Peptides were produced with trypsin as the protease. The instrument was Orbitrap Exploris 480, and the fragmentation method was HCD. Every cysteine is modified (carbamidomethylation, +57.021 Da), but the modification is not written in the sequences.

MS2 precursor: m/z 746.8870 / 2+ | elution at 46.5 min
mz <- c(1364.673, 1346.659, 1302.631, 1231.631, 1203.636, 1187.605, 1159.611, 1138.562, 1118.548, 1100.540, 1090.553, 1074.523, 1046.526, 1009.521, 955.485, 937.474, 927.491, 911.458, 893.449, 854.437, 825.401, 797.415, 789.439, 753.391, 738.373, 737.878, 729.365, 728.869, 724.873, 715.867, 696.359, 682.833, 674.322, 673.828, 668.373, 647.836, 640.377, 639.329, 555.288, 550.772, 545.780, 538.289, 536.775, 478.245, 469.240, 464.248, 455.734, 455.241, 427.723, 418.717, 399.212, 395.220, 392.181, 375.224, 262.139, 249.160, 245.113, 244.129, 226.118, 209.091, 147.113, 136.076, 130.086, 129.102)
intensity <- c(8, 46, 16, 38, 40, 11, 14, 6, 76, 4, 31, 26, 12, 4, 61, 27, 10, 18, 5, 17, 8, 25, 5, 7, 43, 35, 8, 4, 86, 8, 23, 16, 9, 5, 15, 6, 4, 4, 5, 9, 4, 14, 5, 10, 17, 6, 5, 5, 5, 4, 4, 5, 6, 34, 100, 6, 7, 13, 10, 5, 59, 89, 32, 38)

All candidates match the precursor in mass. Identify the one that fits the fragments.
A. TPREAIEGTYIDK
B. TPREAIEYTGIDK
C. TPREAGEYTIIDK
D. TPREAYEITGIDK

Selected: A, TPREAIEGTYIDK. A count of matched b and y ions gives 22 for A, 16 for B, 12 for C and 12 for D.

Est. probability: 0.99
Labelled peaks:
147.11  y_1
262.14  y_2
375.22  y_3
538.29  y_4
639.33  y_5
696.36  y_6
825.40  y_7
1009.52  y_9
1138.56  y_10
647.84  y_11(2+)
555.29  b_5
668.37  b_6
797.42  b_7
399.21  b_7(2+)
854.44  b_8
427.72  b_8(2+)
955.49  b_9
478.25  b_9(2+)
1118.55  b_10
1231.63  b_11
1346.66  b_12
673.83  b_12(2+)
129.10  y_1-18
130.09  y_1-17
244.13  y_2-18
245.11  y_2-17
418.72  b_8-18(2+)
937.47  b_9-18
469.24  b_9-18(2+)
1100.54  b_10-18
550.77  b_10-18(2+)
640.38  a_6
927.49  a_9
1090.55  a_10
1203.64  a_11
737.88  parent-18(2+)
738.37  parent-17(2+)
392.18  int YID
136.08  imm(Y)